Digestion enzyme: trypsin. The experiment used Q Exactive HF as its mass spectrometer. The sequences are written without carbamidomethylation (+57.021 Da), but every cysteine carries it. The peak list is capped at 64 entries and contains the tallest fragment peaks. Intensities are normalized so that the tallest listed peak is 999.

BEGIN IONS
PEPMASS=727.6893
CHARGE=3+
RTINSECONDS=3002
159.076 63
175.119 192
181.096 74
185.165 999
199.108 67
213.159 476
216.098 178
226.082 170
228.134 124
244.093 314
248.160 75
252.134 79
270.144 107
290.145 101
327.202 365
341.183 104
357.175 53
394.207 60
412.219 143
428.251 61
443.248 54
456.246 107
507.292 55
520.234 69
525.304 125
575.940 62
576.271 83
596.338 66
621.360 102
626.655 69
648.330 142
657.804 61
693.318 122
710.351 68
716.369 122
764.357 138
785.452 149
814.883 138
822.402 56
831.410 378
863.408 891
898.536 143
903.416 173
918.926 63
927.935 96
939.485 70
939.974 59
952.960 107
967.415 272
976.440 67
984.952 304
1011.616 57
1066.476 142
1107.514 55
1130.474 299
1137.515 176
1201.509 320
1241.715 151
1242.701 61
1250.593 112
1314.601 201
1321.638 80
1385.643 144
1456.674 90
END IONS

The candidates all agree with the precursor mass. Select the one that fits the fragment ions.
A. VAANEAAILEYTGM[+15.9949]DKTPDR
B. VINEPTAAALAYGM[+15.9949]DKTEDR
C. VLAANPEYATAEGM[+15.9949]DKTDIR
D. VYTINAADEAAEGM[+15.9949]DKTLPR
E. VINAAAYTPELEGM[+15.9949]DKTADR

Selected: B, VINEPTAAALAYGM[+15.9949]DKTEDR.

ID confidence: 99%
Interpreted peaks: 175.119 is y1 | 181.096 is int. PT-H2O | 185.165 is a2 | 199.108 is int. PT | 213.159 is b2 | 216.098 is int. NE-CO | 226.082 is int. NE-H2O | 228.134 is int. IN | 244.093 is int. NE | 252.134 is int. PTA-H2O | 270.144 is int. PTA | 290.145 is y2 | 327.202 is b3 | 341.183 is int. PTAA | 357.175 is int. INE | 412.219 is int. PTAAA | 428.251 is a4 | 456.246 is b4 | 520.234 is y4 | 525.304 is int. PTAAAL | 648.330 is y5 | 657.804 is y11(2+) | 693.318 is y12(2+) | 764.357 is y14(2+) | 814.883 is y15(2+) | 822.402 is b16-H2O(2+) | 831.410 is b16(2+) | 863.408 is y16(2+) | 903.416 is y8-CH4SO | 918.926 is y17-H2O(2+) | 927.935 is y17(2+) | 967.415 is y8 | 976.440 is y18-NH3(2+) | 984.952 is y18(2+) | 1066.476 is y9-CH4SO | 1130.474 is y9 | 1137.515 is y10-CH4SO | 1201.509 is y10 | 1250.593 is y11-CH4SO | 1314.601 is y11 | 1321.638 is y12-CH4SO | 1385.643 is y12 | 1456.674 is y13